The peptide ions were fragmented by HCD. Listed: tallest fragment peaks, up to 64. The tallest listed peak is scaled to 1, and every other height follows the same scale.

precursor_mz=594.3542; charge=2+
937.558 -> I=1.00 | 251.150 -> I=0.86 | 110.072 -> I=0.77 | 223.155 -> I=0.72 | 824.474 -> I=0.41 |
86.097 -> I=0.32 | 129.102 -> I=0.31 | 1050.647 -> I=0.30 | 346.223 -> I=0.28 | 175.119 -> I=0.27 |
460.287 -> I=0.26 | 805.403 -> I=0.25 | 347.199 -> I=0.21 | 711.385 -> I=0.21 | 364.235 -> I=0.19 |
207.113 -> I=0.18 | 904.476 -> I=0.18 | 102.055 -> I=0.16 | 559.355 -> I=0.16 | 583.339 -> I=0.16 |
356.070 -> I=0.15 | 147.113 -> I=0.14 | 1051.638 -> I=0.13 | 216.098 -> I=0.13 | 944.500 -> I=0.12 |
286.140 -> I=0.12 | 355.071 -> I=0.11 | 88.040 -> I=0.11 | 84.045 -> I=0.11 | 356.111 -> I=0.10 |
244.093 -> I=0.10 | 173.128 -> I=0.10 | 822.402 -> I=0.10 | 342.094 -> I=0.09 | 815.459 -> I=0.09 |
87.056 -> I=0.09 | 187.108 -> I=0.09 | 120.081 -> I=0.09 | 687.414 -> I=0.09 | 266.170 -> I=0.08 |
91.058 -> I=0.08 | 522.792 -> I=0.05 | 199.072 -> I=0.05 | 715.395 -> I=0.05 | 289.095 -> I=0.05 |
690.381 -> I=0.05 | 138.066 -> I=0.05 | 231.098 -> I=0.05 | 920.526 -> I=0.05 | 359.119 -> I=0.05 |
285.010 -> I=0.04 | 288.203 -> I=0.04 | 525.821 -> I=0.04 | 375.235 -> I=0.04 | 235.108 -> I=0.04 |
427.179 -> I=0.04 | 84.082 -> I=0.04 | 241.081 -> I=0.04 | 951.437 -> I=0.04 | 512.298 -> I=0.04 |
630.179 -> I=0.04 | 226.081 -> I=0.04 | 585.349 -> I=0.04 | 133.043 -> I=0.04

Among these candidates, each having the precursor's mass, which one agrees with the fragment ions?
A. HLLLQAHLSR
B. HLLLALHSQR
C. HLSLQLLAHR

Answer: A (HLLLQAHLSR).

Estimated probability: 0.99
Fragment annotation: 175.12 = y1, 375.24 = y3, 512.30 = y4, 583.34 = y5, 711.39 = y6, 824.47 = y7, 937.56 = y8, 1050.65 = y9, 525.82 = y9^2, 251.15 = b2, 364.24 = b3, 920.53 = y8-NH3, 346.22 = b3-H2O, 223.16 = a2, 585.35 = precursor-H2O^2, 84.05 = Imm-Q-NH3, 86.10 = Imm-L/I, 110.07 = Imm-H